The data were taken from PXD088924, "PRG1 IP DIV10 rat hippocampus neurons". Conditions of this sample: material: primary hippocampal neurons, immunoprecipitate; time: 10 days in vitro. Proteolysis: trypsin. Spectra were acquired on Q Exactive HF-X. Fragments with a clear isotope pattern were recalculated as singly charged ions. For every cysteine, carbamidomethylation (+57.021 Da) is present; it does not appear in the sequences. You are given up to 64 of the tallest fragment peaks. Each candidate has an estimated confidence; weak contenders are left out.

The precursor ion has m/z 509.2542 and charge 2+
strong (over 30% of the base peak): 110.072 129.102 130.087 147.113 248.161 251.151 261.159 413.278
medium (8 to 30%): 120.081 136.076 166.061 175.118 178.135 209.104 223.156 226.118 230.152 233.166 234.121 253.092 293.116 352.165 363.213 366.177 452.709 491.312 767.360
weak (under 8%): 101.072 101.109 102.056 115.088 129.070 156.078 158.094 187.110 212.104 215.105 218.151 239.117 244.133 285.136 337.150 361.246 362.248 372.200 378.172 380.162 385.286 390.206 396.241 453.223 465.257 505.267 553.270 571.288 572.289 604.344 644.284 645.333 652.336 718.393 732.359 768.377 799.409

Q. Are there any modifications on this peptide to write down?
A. No, none.

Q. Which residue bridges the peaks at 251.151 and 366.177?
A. Peak-to-peak difference 115.026; matches aspartate (D), residue mass 115.027.

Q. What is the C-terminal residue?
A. Lysine (K)

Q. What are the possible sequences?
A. LHDVYENK [99%]

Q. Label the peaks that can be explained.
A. 147.113 y1, 261.159 y2, 390.206 y3, 553.270 y4, 652.336 y5, 767.360 y6, 452.709 y7²⁺, 251.151 b2, 366.177 b3, 129.102 y1-H2O, 130.087 y1-NH3, 244.133 y2-NH3, 223.156 a2, 352.165 HDV internal, 101.109 imm(K), 102.056 imm(E), 110.072 imm(H), 136.076 imm(Y)

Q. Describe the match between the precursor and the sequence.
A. Calculated m/z 509.2536 implies an error of +1.1 ppm.